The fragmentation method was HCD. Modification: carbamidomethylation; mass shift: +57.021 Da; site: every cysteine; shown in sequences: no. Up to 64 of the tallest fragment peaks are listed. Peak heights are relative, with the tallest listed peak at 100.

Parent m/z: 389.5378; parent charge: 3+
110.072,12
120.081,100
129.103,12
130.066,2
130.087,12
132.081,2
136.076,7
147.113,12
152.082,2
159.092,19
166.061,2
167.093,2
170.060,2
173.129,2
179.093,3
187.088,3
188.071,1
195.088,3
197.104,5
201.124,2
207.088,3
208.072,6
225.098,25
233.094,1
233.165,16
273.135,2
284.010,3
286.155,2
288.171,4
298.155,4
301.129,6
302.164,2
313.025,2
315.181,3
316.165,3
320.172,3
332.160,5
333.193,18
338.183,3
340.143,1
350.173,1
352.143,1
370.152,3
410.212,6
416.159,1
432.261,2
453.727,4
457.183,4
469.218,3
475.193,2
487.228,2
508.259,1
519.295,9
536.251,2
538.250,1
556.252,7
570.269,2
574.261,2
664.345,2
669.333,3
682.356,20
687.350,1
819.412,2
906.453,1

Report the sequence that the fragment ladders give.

Precursor m/z = 389.5378, charge = 3+, neutral mass = 1165.592 Da.

y-ion ladder, read starting at the C-terminus, from H2O plus a proton (19.018):
y1 147.113: +128.095 = K
y2 333.193: +186.080 = W
y3 432.261: +99.068 = V
y4 519.295: +87.034 = S
y5 682.356: +163.061 = Y
y6 819.412: +137.056 = H
y7 906.453: +87.041 = S
Remainder from the last y ion to MH+: 260.15 = a gap consistent with F + L/I

That gives {260.15}SHYSVWK; these steps do not settle the rest.

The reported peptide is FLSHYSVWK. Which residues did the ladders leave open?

The gap of 260.15 is FL, calculated 260.152.
Peptide mass: 1165.592 Da (calculated).

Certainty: 0.99
Peak annotations: 110.072 is imm(H) | 120.081 is imm(F) | 129.103 is y1-H2O | 130.087 is y1-NH3 | 136.076 is imm(Y) | 147.113 is y1 | 159.092 is imm(W) | 173.129 is int LS-CO | 197.104 is int SH-CO | 201.124 is int LS | 207.088 is int SH-H2O | 225.098 is int SH | 233.165 is a2 | 273.135 is int HY-CO | 286.155 is int VW | 301.129 is int HY | 315.181 is y2-H2O | 316.165 is y2-NH3 | 320.172 is int LSH-H2O | 332.160 is int YSV-H2O | 333.193 is y2 | 338.183 is int LSH | 350.173 is int YSV | 410.212 is y6++ | 432.261 is y3 | 453.727 is y7++ | 475.193 is int SHYS | 487.228 is int HYSV | 519.295 is y4 | 536.251 is int YSVW | 664.345 is y5-H2O | 682.356 is y5 | 819.412 is y6 | 906.453 is y7